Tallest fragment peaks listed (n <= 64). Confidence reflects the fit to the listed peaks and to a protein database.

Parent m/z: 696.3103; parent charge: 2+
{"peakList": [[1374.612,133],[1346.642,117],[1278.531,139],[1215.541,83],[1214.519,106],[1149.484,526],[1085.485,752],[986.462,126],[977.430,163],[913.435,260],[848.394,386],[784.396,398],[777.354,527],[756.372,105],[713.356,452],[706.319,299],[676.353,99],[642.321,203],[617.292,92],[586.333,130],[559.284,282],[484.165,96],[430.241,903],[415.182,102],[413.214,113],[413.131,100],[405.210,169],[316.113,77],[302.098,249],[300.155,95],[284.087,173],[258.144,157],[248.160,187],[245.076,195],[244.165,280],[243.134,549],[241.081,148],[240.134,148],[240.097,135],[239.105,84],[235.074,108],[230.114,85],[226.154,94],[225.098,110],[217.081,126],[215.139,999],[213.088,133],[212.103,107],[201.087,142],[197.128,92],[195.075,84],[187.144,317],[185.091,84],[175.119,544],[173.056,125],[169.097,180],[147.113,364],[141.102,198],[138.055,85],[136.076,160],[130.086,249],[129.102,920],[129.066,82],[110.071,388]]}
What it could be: {"IEGDEAAM(ox)EPASR": 0.99}
Monoisotopic mass: 1390.6035 Da
Precursor error: +1.9 ppm
Share of listed intensity explained: 54%
Annotation:
175.12	y1
215.14	a2
243.13	b2
284.09	internal EGD-H2O
300.16	b3
302.10	internal EGD
316.11	internal DEA
413.21	y4-NH3
415.18	b4
430.24	y4
559.28	y5
642.32	y6-CH4SO
706.32	y6
713.36	y7-CH4SO
777.35	y7
784.40	y8-CH4SO
848.39	y8
913.44	y9-CH4SO
977.43	y9
1085.49	y11-CH4SO
1149.48	y11
1278.53	y12

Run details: Species in the dataset: Spodoptera frugiperda and Trichoplusia ni. The protein sample was treated with trypsin for digestion. Where isotope peaks gave a fragment's charge, it was converted to its singly charged m/z.